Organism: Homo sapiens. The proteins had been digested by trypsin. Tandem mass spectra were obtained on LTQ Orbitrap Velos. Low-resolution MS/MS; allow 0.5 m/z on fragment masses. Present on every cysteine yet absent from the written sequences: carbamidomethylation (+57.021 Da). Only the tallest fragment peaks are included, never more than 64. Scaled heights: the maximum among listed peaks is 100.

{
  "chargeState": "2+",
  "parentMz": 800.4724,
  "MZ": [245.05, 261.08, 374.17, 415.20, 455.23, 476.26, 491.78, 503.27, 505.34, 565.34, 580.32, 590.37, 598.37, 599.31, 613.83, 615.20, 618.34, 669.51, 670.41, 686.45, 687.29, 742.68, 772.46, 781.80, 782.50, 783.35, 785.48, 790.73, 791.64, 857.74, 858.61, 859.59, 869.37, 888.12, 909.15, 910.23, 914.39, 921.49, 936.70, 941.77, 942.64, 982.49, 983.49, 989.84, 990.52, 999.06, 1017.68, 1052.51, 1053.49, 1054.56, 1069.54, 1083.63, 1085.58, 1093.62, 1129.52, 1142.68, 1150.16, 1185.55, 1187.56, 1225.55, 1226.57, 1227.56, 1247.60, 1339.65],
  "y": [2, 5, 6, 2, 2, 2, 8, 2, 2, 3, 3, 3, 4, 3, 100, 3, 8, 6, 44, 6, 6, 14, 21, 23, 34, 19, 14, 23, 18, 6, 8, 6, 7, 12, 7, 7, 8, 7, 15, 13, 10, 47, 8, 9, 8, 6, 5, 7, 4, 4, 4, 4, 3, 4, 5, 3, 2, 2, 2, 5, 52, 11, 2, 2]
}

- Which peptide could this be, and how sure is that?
  * LFLPFPLPLFAYR(+6), very strong, 99%

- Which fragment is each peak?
  b2+ 261.08, b3+ 374.17, y3+ 415.20, y8++ 491.78, y9++ 565.34, a5+ 590.37, y10++ 613.83, b5+ 618.34, y11++ 670.41, a6+ 687.29, y6+ 772.46, y8+ 982.49, y8+ isotope 983.49, y9+ 1129.52, b10+ 1185.55, y10+ 1226.57, y10+ isotope 1227.56, y11+ 1339.65

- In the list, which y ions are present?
  y3, y6, y8, y9, y10 and y11.

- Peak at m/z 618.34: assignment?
  m/z: 618.34 | Ion: b5+ | Description: the first 5 residues (LFLPF), charge 1+

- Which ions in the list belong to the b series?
  b2, b3, b5 and b10.